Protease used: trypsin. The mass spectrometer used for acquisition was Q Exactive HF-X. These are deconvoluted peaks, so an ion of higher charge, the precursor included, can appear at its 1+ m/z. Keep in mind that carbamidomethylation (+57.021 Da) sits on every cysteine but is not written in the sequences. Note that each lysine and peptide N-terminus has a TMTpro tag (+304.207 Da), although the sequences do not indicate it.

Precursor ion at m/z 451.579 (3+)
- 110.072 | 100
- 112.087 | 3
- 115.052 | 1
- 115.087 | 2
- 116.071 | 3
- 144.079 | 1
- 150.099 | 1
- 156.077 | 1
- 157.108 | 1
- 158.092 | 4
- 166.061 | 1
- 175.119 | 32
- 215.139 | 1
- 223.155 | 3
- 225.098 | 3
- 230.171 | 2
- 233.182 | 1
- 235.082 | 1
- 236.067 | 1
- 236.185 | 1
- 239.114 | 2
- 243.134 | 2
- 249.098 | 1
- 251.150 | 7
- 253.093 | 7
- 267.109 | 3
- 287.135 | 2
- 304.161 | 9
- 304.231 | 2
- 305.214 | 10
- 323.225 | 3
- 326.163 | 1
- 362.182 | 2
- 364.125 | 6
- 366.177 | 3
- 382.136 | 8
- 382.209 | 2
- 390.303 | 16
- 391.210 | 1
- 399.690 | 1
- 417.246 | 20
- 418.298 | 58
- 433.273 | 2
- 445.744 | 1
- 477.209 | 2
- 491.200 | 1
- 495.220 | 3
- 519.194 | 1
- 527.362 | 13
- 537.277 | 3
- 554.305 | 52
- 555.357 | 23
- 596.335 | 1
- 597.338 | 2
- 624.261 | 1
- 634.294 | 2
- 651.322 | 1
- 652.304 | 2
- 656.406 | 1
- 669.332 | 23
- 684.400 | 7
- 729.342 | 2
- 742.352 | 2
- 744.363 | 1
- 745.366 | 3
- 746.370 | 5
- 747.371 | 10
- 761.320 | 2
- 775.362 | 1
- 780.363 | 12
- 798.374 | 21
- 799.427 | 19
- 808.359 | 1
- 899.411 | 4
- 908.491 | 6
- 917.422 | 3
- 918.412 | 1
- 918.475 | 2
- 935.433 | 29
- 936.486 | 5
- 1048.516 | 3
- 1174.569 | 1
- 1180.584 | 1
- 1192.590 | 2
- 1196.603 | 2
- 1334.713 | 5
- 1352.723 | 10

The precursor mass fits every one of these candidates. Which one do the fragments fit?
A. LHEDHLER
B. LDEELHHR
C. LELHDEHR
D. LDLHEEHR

(A)
Compare the matched b and y ions: 13 for A, 3 for B, 3 for C and 3 for D.

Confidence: 0.99
Labelled peaks: 110.072 (immonium H) | 112.087 (immonium R-NH3) | 157.108 (y1-H2O+) | 158.092 (y1-NH3+) | 175.119 (y1+) | 215.139 (internal LE-CO) | 223.155 (internal HL-CO) | 225.098 (internal DH-CO) | 239.114 (internal HE-CO) | 243.134 (internal LE) | 249.098 (internal HE-H2O) | 251.150 (internal HL) | 253.093 (internal DH) | 267.109 (internal HE) | 287.135 (y2-NH3+) | 304.161 (y2+) | 305.214 (cleaved tag) | 326.163 (y5-H2O++) | 364.125 (internal HED-H2O) | 366.177 (internal DHL) | 382.136 (internal HED) | 390.303 (a1+) | 391.210 (b4-H2O++) | 399.690 (y6++) | 417.246 (y3+) | 418.298 (b1+) | 495.220 (internal EDHL) | 519.194 (internal HEDH) | 527.362 (a2+) | 537.277 (y4-NH3+) | 554.305 (y4+) | 555.357 (b2+) | 651.322 (y5-H2O+) | 652.304 (y5-NH3+) | 656.406 (a3+) | 669.332 (y5+) | 684.400 (b3+) | 780.363 (y6-H2O+) | 798.374 (y6+) | 799.427 (b4+) | 908.491 (a5+) | 917.422 (y7-H2O+) | 918.412 (y7-NH3+) | 918.475 (b5-H2O+) | 935.433 (y7+) | 936.486 (b5+) | 1352.723 (precursor+)